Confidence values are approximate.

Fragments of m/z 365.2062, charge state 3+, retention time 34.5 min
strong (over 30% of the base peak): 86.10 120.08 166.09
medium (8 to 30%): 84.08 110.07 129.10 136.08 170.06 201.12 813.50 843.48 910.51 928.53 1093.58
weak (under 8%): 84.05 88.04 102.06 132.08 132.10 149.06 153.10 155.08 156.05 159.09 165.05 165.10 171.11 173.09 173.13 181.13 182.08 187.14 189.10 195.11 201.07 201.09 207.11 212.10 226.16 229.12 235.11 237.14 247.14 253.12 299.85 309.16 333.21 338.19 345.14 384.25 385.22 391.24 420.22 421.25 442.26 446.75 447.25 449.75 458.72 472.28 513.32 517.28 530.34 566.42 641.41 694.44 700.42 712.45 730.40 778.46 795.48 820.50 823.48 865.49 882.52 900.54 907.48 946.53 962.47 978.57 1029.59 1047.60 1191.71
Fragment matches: 84.05 (Imm-E-H2O) | 84.08 (Imm-K-NH3) | 86.10 (Imm-L/I) | 88.04 (a1) | 102.06 (Imm-E) | 120.08 (Imm-F) | 166.09 (y1) | 173.09 (int AE-CO) | 201.09 (int AE) | 201.12 (a2) | 229.12 (b2) | 235.11 (y2-H2O) | 237.14 (y6+++) | 253.12 (y2) | 385.22 (b3) | 421.25 (b7++) | 513.32 (b4) | 641.41 (b5) | 694.44 (b6-H2O) | 712.45 (b6) | 823.48 (b7-H2O) | 865.49 (y7) | 900.54 (a8) | 910.51 (b8-H2O) | 928.53 (b8) | 978.57 (y8)
Assignment: DLRKKAESF
Posterior probability: 99%
Modifications: none | Error: +3.7 ppm | Explained intensity: 56% | Backbone bonds with an ion: 8 of 8 | Protein: Shootin-1 (SHTN1, A0MZ66) | Residues: 226-234 | Taxon: Homo sapiens | Order not fixed by the main ion series: none

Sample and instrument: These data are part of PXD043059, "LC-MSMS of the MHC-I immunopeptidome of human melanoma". In terms of species, the sample is from Homo sapiens. The sample: extract: MHC class I immunoprecipitated peptides. Sample preparation did not include digestion with a protease. These spectra were measured on orbitrap.